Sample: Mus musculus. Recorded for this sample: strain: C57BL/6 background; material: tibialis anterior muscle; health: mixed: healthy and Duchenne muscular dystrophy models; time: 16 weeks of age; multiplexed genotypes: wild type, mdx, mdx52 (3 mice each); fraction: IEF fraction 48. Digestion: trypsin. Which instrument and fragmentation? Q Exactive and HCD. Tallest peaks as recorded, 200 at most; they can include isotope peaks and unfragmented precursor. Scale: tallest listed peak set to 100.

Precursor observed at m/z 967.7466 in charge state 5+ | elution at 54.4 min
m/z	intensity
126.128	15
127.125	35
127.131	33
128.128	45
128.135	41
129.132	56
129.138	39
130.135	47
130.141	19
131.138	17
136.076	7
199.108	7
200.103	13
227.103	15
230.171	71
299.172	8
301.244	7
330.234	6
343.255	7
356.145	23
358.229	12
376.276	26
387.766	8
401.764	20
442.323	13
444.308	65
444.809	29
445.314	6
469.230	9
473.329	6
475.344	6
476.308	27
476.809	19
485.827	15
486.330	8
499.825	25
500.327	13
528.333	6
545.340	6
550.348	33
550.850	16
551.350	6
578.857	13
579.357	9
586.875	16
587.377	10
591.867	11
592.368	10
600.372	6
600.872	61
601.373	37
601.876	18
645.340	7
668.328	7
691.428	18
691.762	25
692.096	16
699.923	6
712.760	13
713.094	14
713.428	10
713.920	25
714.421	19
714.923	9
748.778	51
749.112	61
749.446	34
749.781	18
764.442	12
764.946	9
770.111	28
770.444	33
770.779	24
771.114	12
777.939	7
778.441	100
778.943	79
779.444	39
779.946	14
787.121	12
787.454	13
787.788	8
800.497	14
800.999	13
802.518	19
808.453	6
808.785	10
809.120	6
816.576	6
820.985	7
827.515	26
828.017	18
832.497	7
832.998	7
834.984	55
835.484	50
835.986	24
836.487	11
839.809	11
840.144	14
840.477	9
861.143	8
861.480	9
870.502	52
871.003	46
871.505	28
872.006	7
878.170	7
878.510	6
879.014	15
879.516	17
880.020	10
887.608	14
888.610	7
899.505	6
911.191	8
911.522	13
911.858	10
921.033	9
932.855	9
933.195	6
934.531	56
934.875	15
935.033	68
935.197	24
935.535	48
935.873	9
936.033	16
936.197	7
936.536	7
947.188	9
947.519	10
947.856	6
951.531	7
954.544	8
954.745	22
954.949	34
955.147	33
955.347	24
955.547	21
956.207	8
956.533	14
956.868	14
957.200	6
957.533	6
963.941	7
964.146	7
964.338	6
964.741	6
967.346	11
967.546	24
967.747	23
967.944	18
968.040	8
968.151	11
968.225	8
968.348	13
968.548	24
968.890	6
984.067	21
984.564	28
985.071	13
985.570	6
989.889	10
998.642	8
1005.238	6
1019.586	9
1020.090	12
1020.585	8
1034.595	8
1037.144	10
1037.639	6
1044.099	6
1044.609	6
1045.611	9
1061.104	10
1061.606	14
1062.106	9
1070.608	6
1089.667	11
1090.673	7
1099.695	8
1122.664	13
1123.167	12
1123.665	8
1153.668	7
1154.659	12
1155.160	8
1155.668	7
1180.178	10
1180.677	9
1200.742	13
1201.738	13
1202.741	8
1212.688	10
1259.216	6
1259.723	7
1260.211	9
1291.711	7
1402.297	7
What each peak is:
  126.128 reporter
  127.125 reporter
  127.131 reporter
  128.128 reporter
  128.135 reporter
  129.132 reporter
  129.138 reporter
  130.135 reporter
  130.141 reporter
  131.138 reporter
  199.108 int. TP
  200.103 int. AQ
  227.103 int. PE
  230.171 cleaved tag
  299.172 int. AQV
  330.234 a1
  356.145 int. PEE
  358.229 b1
  376.276 y1
  401.764 b3++
  444.308 y4-CH4SO++
  444.809 y4-CH4SO++ 13C
  445.314 y4-CH4SO++ 13C2
  469.230 int. PEEI
  476.308 y4++
  476.809 y4++ 13C
  499.825 b5++
  500.327 b5++ 13C
  550.348 b6++
  550.850 b6++ 13C
  551.350 b6++ 13C2
  591.867 b7-H2O++
  592.368 b7-H2O++ 13C
  600.872 b7++
  601.373 b7++ 13C
  601.876 b7++ 13C2
  645.340 int. N[+0.9840]GDK[+229.1629]
  668.328 int. PEEIAQ
  712.760 y13+++
  713.094 y13+++ 13C
  713.428 y13+++ 13C2
  713.920 b9++
  714.421 b9++ 13C
  714.923 b9++ 13C2
  770.111 y15+++
  770.444 y15+++ 13C
  770.779 y15+++ 13C2
  771.114 y15+++ 13C3
  778.441 b10++
  778.943 b10++ 13C
  779.444 b10++ 13C2
  779.946 b10++ 13C3
  800.497 y11-CH4SO++
  800.999 y11-CH4SO++ 13C
  802.518 b3
  808.453 y16+++
  808.785 y16+++ 13C
  809.120 y16+++ 13C2
  816.576 y3-CH4SO
  832.497 y11++
  832.998 y11++ 13C
  834.984 b11++
  835.484 b11++ 13C
  835.986 b11++ 13C2
  836.487 b11++ 13C3
  861.143 y18+++
  861.480 y18+++ 13C
  870.502 b12++
  871.003 b12++ 13C
  871.505 b12++ 13C2
  872.006 b12++ 13C3
  887.608 y4-CH4SO
  888.610 y4-CH4SO 13C
  934.531 b13++
  935.033 b13++ 13C
  935.535 b13++ 13C2
  936.033 b13++ 13C3
  954.544 p-CH4SO^5
  954.745 p-CH4SO^5 13C
  954.949 p-CH4SO^5 13C2
  955.147 p-CH4SO^5 13C3
  956.207 y21+++
  956.533 y21+++ 13C
  956.868 y21+++ 13C2
  957.200 y21+++ 13C3
  963.941 p-NH3^5
  964.146 p-NH3^5 13C
  964.338 p-NH3^5 13C2
  967.346 p^5
  967.546 p^5 13C
  967.747 p^5 13C2
  967.944 p^5 13C3
  984.067 b14++
  984.564 b14++ 13C
  985.071 b14++ 13C2
  985.570 b14++ 13C3
  998.642 b5
  1019.586 b15++
  1020.090 b15++ 13C
  1020.585 b15++ 13C2
  1061.104 b16-H2O++
  1061.606 b16-H2O++ 13C
  1062.106 b16-H2O++ 13C2
  1089.667 y6-CH4SO
  1090.673 y6-CH4SO 13C
  1099.695 b6
  1122.664 y15-CH4SO++
  1123.167 y15-CH4SO++ 13C
  1123.665 y15-CH4SO++ 13C2
  1153.668 y6
  1154.659 y15++
  1155.160 y15++ 13C
  1155.668 y15++ 13C2
  1200.742 b7
  1201.738 b7 13C
  1202.741 b7 13C2
  1291.711 b21++
Call: [+229.1629]-QSK[+229.1629]PVTTPEEIAQVATISAN[+0.9840]GDK[+229.1629]DIGNIISDAM[+15.9949]K[+229.1629]K[+229.1629] selected as M+2
Conf.: 90%
Other candidates: none found
Chemical formula: C196[13C]20H364N47[15N]5O68S
Share of listed intensity explained: 71%
Bonds covered: 21 of 34
Stretches of unproven order: S2-K3, P4-V5, P8-E9, T16-I17, S18-A19, K23-D24, I25-I29, S30-D31, A32-K34